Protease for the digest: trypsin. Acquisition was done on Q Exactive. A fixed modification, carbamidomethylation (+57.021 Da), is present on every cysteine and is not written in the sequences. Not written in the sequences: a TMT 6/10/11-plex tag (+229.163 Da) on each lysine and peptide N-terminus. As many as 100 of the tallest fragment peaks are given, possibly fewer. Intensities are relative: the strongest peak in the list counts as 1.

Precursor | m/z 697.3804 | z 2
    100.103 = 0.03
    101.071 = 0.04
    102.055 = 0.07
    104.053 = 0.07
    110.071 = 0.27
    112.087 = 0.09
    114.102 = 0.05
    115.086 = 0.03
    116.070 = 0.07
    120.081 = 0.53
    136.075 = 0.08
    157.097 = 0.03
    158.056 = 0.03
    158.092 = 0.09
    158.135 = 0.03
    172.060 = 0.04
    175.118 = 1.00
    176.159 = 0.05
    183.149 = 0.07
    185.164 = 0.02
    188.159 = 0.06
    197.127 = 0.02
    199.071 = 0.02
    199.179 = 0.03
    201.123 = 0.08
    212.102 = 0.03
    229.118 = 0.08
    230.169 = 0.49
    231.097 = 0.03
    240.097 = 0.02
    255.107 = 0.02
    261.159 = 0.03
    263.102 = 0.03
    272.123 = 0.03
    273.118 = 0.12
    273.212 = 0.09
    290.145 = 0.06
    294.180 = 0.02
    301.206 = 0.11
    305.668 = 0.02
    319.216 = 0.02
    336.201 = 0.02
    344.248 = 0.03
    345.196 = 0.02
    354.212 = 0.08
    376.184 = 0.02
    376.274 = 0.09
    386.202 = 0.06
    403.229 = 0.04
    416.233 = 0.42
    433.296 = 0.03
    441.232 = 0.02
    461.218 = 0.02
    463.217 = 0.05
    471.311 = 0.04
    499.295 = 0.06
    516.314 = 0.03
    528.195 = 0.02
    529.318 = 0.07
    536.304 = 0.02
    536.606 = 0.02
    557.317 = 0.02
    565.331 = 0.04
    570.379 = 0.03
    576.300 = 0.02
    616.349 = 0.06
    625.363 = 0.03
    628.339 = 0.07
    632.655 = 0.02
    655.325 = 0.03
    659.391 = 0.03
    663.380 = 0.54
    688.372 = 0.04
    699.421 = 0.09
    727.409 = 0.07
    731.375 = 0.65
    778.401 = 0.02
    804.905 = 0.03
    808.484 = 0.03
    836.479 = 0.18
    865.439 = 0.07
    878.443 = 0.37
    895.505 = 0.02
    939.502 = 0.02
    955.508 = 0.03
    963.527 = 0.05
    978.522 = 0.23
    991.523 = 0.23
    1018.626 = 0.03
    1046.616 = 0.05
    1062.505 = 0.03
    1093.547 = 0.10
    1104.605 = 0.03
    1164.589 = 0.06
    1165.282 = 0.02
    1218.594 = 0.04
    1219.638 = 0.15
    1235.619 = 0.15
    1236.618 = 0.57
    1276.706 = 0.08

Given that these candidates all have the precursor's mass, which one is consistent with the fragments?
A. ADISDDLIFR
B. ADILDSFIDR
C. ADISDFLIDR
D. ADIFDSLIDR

Answer: C
The matched b and y ions number 12 for A, 12 for B, 18 for C and 14 for D.

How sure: high
Labelled peaks:
ion	m/z
R-NH3 immonium	112.087
F immonium	120.081
y1-NH3+	158.092
y1+	175.118
int. IS	201.123
int. DI	229.118
intact tag	230.169
int. FL	261.159
int. DF	263.102
y2-NH3+	273.118
a1+	273.212
y2+	290.145
b1+	301.206
int. DFL	376.184
y3-NH3+	386.202
y3+	403.229
b2+	416.233
int. ISDF	463.217
y4+	516.314
b3+	529.318
b4+	616.349
y5+	663.380
parent-H2O++	688.372
b5+	731.375
y6+	778.401
y7+	865.439
b6+	878.443
a7+	963.527
y8+	978.522
b7+	991.523
y9+	1093.547
b8+	1104.605
b9+	1219.638